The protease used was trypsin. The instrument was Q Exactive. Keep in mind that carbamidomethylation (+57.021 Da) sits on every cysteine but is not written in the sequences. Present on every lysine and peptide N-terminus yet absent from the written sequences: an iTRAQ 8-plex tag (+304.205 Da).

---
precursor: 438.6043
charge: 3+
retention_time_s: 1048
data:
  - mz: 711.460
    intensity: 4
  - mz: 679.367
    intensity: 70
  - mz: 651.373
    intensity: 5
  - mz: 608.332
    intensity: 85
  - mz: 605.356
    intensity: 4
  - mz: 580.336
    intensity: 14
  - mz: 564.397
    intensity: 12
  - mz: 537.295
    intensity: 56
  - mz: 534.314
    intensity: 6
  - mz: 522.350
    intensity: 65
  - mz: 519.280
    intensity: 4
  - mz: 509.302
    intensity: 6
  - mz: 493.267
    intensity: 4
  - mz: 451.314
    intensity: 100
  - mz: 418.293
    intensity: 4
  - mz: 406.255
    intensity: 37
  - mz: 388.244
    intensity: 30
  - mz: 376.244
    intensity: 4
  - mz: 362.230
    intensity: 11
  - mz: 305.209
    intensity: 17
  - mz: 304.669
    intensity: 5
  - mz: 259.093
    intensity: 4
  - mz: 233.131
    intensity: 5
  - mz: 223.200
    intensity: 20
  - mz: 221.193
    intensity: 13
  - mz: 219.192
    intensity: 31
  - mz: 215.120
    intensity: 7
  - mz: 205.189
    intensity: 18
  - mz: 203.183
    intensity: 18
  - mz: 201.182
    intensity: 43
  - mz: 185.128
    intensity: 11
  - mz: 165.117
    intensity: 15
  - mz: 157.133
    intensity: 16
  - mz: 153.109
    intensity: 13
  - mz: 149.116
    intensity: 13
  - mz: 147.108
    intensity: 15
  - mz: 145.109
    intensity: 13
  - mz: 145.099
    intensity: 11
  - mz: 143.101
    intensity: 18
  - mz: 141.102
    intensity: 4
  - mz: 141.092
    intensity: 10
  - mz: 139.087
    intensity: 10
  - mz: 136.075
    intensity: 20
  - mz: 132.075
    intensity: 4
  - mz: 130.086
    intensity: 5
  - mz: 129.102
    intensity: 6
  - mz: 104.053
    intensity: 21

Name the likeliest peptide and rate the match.
TMAALAK - 99%

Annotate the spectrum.
451.31 [y1], 608.33 [b3], 679.37 [b4], 522.35 [y2], 537.30 [b2], 406.26 [b1], 104.05 [immonium M], 305.21 [whole tag], 157.13 [internal-AL-CO], 580.34 [a3], 185.13 [internal-AL], 509.30 [a2], 651.37 [a4], 519.28 [b2-H2O]